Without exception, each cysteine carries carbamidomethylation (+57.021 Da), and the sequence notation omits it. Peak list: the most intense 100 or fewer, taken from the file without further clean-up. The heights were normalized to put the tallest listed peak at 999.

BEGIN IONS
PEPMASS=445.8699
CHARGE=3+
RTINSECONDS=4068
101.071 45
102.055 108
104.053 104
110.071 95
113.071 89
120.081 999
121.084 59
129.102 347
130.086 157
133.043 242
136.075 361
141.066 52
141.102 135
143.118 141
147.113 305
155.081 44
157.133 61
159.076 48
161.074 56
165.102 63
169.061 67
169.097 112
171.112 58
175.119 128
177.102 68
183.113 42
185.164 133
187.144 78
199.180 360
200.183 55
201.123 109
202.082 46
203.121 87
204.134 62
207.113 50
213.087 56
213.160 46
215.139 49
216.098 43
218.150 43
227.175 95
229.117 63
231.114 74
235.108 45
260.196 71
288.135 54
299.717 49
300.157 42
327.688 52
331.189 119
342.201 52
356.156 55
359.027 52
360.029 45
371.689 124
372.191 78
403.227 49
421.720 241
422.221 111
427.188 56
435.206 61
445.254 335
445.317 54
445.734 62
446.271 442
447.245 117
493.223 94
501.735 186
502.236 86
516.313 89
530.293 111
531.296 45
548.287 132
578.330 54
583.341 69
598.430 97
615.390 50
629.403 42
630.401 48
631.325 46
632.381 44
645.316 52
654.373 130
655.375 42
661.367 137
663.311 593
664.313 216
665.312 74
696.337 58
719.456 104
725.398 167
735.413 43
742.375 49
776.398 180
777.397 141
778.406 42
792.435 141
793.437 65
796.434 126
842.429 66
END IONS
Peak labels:
102.055 a1
104.053 imm M
110.071 imm H
120.081 imm F
121.084 imm F 13C
129.102 y1-H2O
130.086 y1-NH3
133.043 imm C(cam)
147.113 y1
159.076 a2
169.061 b2-H2O
260.196 y2
327.688 y5(2+)
421.720 y7(2+)
422.221 y7(2+) 13C
493.223 y8-NH3(2+)
501.735 y8(2+)
502.236 y8(2+) 13C
583.341 y4
654.373 y5
655.375 y5 13C
842.429 y7
Proposed peptide: EGFCGMAHWLK
Match probability: 0.99
PTMs: only the fixed ones
Error: -1.6 ppm
Matched intensity: 32%
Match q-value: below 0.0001
Order not shown by the fragments: E1-F3, G5-M6, H8-W9

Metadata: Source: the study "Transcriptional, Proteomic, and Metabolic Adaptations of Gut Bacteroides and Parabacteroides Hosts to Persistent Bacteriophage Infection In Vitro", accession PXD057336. The proteins underwent trypsin digestion. Instrument used: Orbitrap Exploris 480. Fragmentation used: HCD.